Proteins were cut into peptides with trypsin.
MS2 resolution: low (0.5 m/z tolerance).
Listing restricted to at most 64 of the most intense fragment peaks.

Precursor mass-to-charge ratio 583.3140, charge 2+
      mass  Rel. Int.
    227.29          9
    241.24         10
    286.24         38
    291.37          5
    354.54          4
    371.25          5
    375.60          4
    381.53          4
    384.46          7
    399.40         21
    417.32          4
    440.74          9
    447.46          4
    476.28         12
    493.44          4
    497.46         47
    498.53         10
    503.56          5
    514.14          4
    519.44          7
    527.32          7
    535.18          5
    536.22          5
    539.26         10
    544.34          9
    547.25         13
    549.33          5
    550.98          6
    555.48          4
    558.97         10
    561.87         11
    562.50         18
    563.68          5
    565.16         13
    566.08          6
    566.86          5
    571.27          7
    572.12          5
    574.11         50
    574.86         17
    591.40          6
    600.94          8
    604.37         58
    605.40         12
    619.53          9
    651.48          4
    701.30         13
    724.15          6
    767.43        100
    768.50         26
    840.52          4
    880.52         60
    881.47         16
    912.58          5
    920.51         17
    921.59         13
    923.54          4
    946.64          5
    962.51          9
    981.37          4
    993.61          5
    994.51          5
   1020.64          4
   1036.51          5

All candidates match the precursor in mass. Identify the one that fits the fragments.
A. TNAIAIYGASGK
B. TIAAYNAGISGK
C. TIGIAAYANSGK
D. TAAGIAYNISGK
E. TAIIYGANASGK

It is E, TAIIYGANASGK.

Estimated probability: 0.99
Matched peaks: y5 476.28 | y6 547.25 | y7 604.37 | y8 767.43 | y9 880.52 | y9 2+ 440.74 | y10 993.61 | y10 2+ 497.46 | b3 286.24 | b4 399.40 | b5 562.50 | b6 619.53 | b10 962.51 | b5-H2O 544.34 | a4 371.25 | a6 591.40 | precursor-H2O 2+ 574.11 | b5 M+1 563.68 | y7 M+1 605.40 | y8 M+1 768.50 | y9 M+1 881.47